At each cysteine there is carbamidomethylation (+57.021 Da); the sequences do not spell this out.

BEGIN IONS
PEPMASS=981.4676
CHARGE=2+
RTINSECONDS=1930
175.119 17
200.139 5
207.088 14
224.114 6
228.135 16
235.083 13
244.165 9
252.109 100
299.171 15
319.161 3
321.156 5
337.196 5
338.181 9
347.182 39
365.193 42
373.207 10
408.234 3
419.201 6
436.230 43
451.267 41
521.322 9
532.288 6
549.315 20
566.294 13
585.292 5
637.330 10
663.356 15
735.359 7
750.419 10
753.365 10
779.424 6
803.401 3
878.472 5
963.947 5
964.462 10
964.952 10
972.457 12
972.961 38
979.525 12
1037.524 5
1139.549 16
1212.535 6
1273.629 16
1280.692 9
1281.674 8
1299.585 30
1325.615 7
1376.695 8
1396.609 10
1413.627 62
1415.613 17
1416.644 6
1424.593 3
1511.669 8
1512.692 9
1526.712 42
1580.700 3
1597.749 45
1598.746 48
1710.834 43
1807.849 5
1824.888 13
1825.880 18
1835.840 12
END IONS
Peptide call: HNLALNCCTQLADLYR - very high, 99%
Modifications: only the fixed ones | Chemical formula: C82H132N26O26S2 | Monoisotopic mass: 1960.9248 Da | Precursor mass error: -2.1 ppm | Matched intensity: 82% | Organism: Homo sapiens | Precursor neutral mass: 1960.921 Da | Residues the ladder does not order: none
Annotation: y1 = 175.119, int NL-CO = 200.139, a2 = 224.114, int NL = 228.135, b2-NH3 = 235.083, b2 = 252.109, int NLA = 299.171, y2-NH3 = 321.156, a3 = 337.196, y2 = 338.181, b3-H2O = 347.182, b3 = 365.193, a4 = 408.234, b4-NH3 = 419.201, b4 = 436.230, y3 = 451.267, a5 = 521.322, b5-NH3 = 532.288, b5 = 549.315, y4 = 566.294, y5 = 637.330, b6 = 663.356, y6 = 750.419, y7 = 878.472, precursor-H2O^2 = 972.457, precursor-NH3^2 = 972.961, y8 = 979.525, y9 = 1139.549, b10 = 1212.535, y10 = 1299.585, b11 = 1325.615, y11-NH3 = 1396.609, y11 = 1413.627, b13 = 1511.669, y12 = 1526.712, y13 = 1597.749, y13 M+1 = 1598.746, y14 = 1710.834, y15-NH3 = 1807.849, y15 = 1824.888, y15 M+1 = 1825.880

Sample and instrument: Organism(s): Homo sapiens. Sample details: run type: fraction series; strain: Hep3B; material: cells; health: hepatocellular carcinoma; method: Q Exactive, data-dependent LC-MS/MS; fraction: fraction 10. Frag. method: HCD.